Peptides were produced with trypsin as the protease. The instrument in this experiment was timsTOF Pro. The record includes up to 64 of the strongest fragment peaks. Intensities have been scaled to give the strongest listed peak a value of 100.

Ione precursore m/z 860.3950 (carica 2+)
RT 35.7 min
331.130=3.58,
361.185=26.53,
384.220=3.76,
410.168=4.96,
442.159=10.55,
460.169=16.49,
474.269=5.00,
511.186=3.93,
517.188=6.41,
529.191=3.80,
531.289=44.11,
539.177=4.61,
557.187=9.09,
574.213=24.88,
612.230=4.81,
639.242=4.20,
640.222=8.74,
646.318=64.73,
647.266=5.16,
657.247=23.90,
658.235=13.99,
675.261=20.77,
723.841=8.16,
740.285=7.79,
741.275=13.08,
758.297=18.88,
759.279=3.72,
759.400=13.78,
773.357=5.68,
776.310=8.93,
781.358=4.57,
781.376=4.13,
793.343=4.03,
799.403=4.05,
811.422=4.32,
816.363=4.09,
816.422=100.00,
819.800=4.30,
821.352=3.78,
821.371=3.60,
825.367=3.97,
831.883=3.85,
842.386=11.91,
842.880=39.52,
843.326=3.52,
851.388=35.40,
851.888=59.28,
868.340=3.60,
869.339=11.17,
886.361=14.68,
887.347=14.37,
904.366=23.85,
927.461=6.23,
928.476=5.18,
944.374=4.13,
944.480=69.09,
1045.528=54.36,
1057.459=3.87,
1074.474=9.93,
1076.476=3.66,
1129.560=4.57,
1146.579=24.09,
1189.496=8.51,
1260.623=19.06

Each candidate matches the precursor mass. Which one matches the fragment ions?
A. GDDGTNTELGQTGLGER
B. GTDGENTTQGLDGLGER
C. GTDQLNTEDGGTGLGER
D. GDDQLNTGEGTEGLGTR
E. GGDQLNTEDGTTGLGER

The peptide is GTDGENTTQGLDGLGER (B). Number of matched b and y ions: 5 for A, 21 for B, 7 for C, 1 for D and 5 for E.

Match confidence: confident
Fragment matches: y(3) = 361.185, y(4) = 474.269, y(5) = 531.289, y(6) = 646.318, y(7) = 759.400, y(8) = 816.422, y(9) = 944.480, y(10) = 1045.528, y(11) = 1146.579, y(12) = 1260.623, y(14)^2 = 723.841, y(15)^2 = 781.358, y(16)^2 = 831.883, b(4) = 331.130, b(5) = 460.169, b(6) = 574.213, b(7) = 675.261, b(8) = 776.310, b(9) = 904.366, b(11) = 1074.474, b(12) = 1189.496, y(8)-NH3 = 799.403, y(9)-NH3 = 927.461, y(11)-NH3 = 1129.560, b(5)-H2O = 442.159, b(6)-NH3 = 557.187, b(7)-H2O = 657.247, b(7)-NH3 = 658.235, b(8)-H2O = 758.297, b(8)-NH3 = 759.279, b(9)-H2O = 886.361, b(9)-NH3 = 887.347, b(11)-NH3 = 1057.459, a(7) = 647.266, precursor-H2O^2 = 851.388, precursor-NH3^2 = 851.888